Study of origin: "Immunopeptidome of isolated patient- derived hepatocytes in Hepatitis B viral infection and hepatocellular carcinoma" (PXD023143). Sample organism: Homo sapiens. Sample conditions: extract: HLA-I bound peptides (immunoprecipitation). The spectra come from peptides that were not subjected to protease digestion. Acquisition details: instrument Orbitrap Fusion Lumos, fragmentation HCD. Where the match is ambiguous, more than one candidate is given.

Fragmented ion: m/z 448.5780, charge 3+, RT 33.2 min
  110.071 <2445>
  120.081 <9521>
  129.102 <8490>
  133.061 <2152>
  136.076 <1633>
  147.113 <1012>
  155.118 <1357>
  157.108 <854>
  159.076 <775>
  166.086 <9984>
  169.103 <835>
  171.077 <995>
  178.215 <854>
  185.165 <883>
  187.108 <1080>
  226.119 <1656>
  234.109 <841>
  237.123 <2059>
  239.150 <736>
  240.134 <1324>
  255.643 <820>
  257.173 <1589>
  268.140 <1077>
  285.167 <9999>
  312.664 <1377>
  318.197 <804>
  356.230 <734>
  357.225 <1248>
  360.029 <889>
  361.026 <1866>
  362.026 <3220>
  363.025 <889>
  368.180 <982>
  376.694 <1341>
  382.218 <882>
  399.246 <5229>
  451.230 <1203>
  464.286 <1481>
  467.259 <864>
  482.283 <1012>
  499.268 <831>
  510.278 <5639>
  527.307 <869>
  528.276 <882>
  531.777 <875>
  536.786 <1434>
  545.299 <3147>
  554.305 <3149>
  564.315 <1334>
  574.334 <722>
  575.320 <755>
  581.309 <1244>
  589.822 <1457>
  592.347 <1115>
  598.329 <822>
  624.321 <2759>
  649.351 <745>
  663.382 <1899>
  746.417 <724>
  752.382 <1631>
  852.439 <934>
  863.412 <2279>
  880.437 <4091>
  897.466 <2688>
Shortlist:
#1 RQPQNQQKVAF - confident, 99%
Chemical formula: C58H94N20O17 | Monoisotopic mass: 1342.7106 Da | Bond coverage: 8 of 10 | Protein match: Cationic amino acid transporter 2 (SLC7A2, P52569) | Residues: 546-556 | Organism: Homo sapiens
Fragment annotation: 285.167 -> b2; 166.086 -> y1; 120.081 -> imm F; 510.278 -> b4; 880.437 -> b7; 554.305 -> b9++; 545.299 -> b9-H2O++; 624.321 -> b5; 863.412 -> b7-NH3; 237.123 -> y2; 226.119 -> internal QP; 752.382 -> b6; 257.173 -> a2; 464.286 -> y4; 589.822 -> b10++; 312.664 -> b5++; 376.694 -> b6++; 581.309 -> b10-NH3++; 592.347 -> y5; 268.140 -> b2-NH3; 482.283 -> a4; 368.180 -> b6-NH3++; 852.439 -> a7; 382.218 -> b3; 255.643 -> b4++; 575.320 -> y5-NH3; 356.230 -> internal QKV